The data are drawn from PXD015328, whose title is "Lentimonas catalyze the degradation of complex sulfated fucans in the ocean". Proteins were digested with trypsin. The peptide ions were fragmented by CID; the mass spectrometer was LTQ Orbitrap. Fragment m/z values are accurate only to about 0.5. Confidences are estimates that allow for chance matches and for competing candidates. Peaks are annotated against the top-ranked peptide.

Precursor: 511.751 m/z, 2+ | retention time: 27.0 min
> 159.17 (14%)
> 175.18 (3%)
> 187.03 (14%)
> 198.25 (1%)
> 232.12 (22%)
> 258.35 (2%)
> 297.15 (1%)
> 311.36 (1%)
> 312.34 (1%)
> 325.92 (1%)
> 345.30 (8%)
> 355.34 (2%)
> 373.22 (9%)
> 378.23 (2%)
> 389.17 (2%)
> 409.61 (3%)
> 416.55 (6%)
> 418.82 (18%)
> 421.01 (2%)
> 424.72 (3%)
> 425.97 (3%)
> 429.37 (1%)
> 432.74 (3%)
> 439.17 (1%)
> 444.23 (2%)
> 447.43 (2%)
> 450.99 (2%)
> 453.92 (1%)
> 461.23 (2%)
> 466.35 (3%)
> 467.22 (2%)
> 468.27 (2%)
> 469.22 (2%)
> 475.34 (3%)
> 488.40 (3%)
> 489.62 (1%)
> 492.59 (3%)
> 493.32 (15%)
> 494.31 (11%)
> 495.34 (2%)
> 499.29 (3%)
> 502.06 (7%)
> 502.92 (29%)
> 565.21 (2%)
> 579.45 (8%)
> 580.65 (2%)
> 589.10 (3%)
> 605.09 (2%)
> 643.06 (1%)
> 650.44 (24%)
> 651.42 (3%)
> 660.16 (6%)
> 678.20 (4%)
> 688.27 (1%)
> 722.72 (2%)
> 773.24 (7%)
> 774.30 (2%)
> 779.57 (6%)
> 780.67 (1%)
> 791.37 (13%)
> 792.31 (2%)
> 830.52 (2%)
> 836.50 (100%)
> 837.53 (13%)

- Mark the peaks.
  175.18 = y1, 232.12 = y2, 579.45 = y5, 650.44 = y6, 779.57 = y7, 836.50 = y8, 418.82 = y8 2+, 187.03 = b2, 373.22 = b4, 444.23 = b5, 678.20 = b7, 791.37 = b8, 355.34 = b4-H2O, 830.52 = b9-H2O, 159.17 = a2, 502.92 = parent-H2O 2+, 651.42 = y6 isotope, 780.67 = y7 isotope, 792.31 = b8 isotope, 837.53 = y8 isotope

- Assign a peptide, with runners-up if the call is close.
  SVGEAM(+15.99)SIGR
How sure: almost certain, 99%

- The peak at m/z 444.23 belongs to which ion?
  It is b5 at m/z 444.23: the first 5 residues (SVGEA), charge 1+.

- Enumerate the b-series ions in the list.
  b2, b4, b5, b7 and b8.

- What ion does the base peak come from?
  The m/z 836.50 peak is y8, meaning the last 8 residues (GEAMSIGR), charge 1+.

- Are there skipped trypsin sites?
  None present.